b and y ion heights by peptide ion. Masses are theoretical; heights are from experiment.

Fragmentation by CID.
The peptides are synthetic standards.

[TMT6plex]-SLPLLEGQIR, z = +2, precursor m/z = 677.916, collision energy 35
288.203 2 y2
317.202 35 b1
430.286 45 b2
463.277 1 y8++
473.283 58 y4
519.819 1 y9++
527.339 2 b3
602.326 7 y5
640.423 23 b4
715.410 6 y6
753.507 24 b5
828.494 4 y7
882.550 47 b6
925.547 100 y8
939.571 5 b7
1038.631 17 y9
1067.630 15 b8
1180.714 9 b9

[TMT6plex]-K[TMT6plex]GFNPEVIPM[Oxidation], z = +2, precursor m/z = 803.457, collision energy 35
263.106 22 y2
376.190 5 y3
475.258 2 y4
566.332 12 b6++
587.428 2 b1
604.301 4 y5
615.866 38 b7++
672.408 100 b8++
701.354 3 y6
720.934 33 b9++
791.518 1 b3
905.561 5 b4
1131.656 2 b6
1230.725 13 b7
1343.809 67 b8

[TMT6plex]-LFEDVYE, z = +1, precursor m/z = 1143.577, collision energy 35
343.254 4 b1
490.323 7 b2
619.365 13 b3
734.392 100 b4
833.461 58 b5
996.524 51 b6

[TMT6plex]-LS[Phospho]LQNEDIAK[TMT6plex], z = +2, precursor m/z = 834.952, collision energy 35
343.254 20 b1
376.276 35 y1
447.313 26 y2
510.253 7 b2
560.397 100 y3
623.337 4 b3
663.829 7 y9++
675.424 25 y4
751.395 17 b4
804.466 19 y5
865.438 7 b5
918.509 37 y6
994.481 15 b6
1046.568 25 y7
1109.508 39 b7
1159.652 46 y8
1222.592 10 b8
1293.629 13 b9
1326.650 7 y9

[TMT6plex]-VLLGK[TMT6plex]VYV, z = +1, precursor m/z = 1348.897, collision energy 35
442.323 5 b2
555.407 6 b3
612.428 3 b4
737.476 5 y4
794.497 14 y5
907.581 12 y6
969.686 96 b5
1020.665 27 y7
1068.755 100 b6
1231.818 70 b7

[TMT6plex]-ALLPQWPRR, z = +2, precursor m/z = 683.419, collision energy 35
301.207 19 b1
331.220 2 y2
371.709 2 y5++
414.291 36 b2
420.235 1 y6++
428.273 5 y3
476.777 3 y7++
527.375 58 b3
533.319 3 y8++
596.364 33 b8++
614.352 5 y4
624.428 4 b4
742.411 2 y5
752.487 12 b5
839.464 39 y6
938.566 21 b6
952.548 10 y7
1035.619 2 b7
1065.632 4 y8
1191.720 100 b8

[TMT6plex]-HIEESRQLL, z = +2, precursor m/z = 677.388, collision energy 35
245.186 1 y2
367.229 33 b1
369.703 3 b4++
373.245 3 y3
413.219 1 b5++
480.313 20 b2
491.269 49 b6++
494.277 1 y8++
529.346 5 y4
555.299 42 b7++
609.356 38 b3
611.841 100 b8++
616.378 74 y5
738.398 61 b4
745.420 29 y6
825.430 6 b5
874.463 33 y7
981.531 6 b6
987.547 46 y8

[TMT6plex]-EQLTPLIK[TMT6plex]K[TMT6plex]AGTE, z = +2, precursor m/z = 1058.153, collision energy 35
359.213 12 b1
487.271 33 b2
546.345 2 y6++
600.355 35 b3
602.887 2 y7++
659.429 2 y8++
691.445 4 b8++
701.403 58 b4
707.955 20 y9++
734.425 16 y5
758.479 13 y10++
798.456 5 b5
815.021 9 y11++
870.074 44 b9++
879.050 23 y12++
905.592 34 b10++
911.540 41 b6
934.103 30 b11++
984.627 40 b12++
1024.624 22 b7
1091.682 36 y6
1204.767 10 y7
1317.851 4 y8
1381.882 16 b8
1414.903 100 y9
1515.951 27 y10
1629.035 12 y11
1739.140 1 b9
1757.094 7 y12

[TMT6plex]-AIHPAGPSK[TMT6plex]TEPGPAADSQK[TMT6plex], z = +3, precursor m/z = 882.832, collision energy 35
301.207 10 b1
376.276 7 y1
414.291 17 b2
473.264 2 y7++
504.334 3 y2
550.301 7 y9++
551.350 29 b3
591.366 33 y3
614.822 3 y10++
648.403 2 b4
659.406 7 b9++
706.393 6 y4
709.930 5 b10++
719.440 6 b5
774.451 58 b11++
776.462 6 b6
777.430 6 y5
822.977 3 b12++
843.975 4 y12++
848.468 3 y6
851.488 20 b13++
900.014 3 b14++
936.017 10 y14++
945.520 8 y7
960.546 1 b8
964.528 25 y15++
971.052 4 b16++
1000.047 16 y16++
1002.542 4 y8
1028.565 36 b17++
1048.573 100 y17++
1072.081 2 b18++
1099.594 44 y9
1117.103 13 y18++
1136.110 4 b19++
1173.645 6 y19++
1228.637 3 y10
1329.685 3 y11
1547.895 4 b11

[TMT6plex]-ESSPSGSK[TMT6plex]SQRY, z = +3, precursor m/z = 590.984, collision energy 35
338.182 7 y2
359.213 32 b1
446.245 20 b2
455.769 7 y5++
466.241 10 y3
499.285 7 y6++
527.796 15 y7++
533.277 58 b3
553.273 12 y4
571.312 20 y8++
609.840 41 b8++
619.838 49 y9++
630.330 2 b4
653.356 41 b9++
663.354 32 y10++
706.870 100 y11++
717.362 98 b5
774.383 17 b6
861.415 5 b7
1238.669 5 y9

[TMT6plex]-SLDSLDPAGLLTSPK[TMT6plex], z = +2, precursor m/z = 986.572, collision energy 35
317.202 1 b1
376.276 4 y1
430.286 2 b2
472.803 1 y7++
473.328 22 y2
545.313 24 b3
560.361 8 y3
632.345 4 b4
661.408 9 y4
745.429 7 b5
774.492 8 y5
860.456 100 b6
887.576 2 y6
944.598 6 y7
957.509 1 b7
1015.635 1 y8
1028.546 4 b8
1085.568 3 b9
1112.688 84 y9
1198.652 7 b10
1227.715 8 y10
1311.736 6 b11
1340.799 2 y11
1412.783 5 b12
1427.831 16 y12
1499.815 6 b13
1542.858 2 y13